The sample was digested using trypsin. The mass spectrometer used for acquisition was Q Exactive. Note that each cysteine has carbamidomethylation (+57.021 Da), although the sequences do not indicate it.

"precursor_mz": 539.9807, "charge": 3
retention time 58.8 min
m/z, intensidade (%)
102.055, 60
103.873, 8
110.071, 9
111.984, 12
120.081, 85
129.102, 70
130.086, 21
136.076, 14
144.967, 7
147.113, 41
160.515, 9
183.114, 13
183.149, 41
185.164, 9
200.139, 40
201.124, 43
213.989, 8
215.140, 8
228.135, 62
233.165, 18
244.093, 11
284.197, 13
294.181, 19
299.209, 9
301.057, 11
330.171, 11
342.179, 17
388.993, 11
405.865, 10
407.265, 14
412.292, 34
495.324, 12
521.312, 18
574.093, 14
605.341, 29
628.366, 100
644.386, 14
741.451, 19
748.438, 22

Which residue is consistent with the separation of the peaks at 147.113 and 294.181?
Delta = 147.068; match: phenylalanine (F) (residue mass 147.068).

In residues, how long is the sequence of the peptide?
The peptide has 14 residues.

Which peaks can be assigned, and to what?
147.113 (y1 +K) | 294.181 (y2 +F) | 407.265 (y3 +L) | 521.312 (y4 +N) | 748.438 (y6 +NL) | 200.139 (b2 +KA) | 299.209 (b3 +V) | 412.292 (b4 +L) | 628.366 (b6 +TD) | 741.451 (b7 +L) | 129.102 (y1-H2O) | 130.086 (y1-NH3) | 183.114 (b2-NH3) | 495.324 (b5-H2O) | 215.140 (int(LT)) | 228.135 (int(NL)) | 244.093 (int(EN)) | 284.197 (int(AVL)) | 342.179 (int(NLN)) | 102.055 (imm(E)) | 120.081 (imm(F))

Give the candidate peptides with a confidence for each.
  KAVLTDLENLNLFK: 0.99

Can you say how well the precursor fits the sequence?
Taking 539.9785 as the calculated m/z, the error equals +4.0 ppm.

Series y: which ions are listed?
y1, y2, y3, y4 and y6.

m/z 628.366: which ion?
The signal at m/z 628.366 corresponds to b6, namely the first 6 residues (KAVLTD), charge 1+.